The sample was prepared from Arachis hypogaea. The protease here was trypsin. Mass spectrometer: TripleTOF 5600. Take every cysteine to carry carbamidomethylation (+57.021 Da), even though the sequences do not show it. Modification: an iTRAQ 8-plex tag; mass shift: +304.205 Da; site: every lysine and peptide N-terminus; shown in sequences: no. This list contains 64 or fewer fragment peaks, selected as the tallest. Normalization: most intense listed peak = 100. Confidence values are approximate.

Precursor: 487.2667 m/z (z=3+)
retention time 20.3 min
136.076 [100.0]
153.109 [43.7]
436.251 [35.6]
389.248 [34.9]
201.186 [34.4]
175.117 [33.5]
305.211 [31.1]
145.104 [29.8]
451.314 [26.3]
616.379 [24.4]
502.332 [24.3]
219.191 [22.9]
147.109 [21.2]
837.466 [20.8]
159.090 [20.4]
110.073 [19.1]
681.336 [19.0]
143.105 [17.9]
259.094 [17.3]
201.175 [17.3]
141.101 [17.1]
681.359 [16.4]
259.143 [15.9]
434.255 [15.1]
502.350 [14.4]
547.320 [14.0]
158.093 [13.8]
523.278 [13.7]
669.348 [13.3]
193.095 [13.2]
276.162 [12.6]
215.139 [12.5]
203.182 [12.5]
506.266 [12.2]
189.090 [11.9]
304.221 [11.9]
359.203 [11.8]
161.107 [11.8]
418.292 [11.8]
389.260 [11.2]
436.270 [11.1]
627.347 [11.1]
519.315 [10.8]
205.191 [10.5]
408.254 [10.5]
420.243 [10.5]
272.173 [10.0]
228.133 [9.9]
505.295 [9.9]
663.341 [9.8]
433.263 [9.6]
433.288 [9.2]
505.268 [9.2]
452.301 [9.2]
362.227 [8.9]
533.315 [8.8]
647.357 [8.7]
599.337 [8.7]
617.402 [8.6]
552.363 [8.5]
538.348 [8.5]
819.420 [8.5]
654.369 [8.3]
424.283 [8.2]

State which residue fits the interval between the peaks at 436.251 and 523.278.
The observed gap, 87.027, agrees with the residue mass of serine (S), 87.032.

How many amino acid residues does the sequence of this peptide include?
Number of residues: 10.

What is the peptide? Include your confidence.
MSTGYNILTR, firm, 99%

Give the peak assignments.
136.076 immonium Y | 158.093 y1-NH3 | 175.117 y1 | 259.143 y2-NH3 | 276.162 y2 | 305.211 tag ion | 389.248 y3 | 408.254 a1 | 436.251 b1 | 502.332 y4 | 505.268 b2-H2O | 523.278 b2 | 599.337 y5-NH3 | 616.379 y5 | 663.341 b4-H2O | 681.359 b4 | 819.420 y7-NH3

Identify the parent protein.
Proteasome subunit beta (Ahy_A02g006243, A0A445E9A2), residues 35 to 44.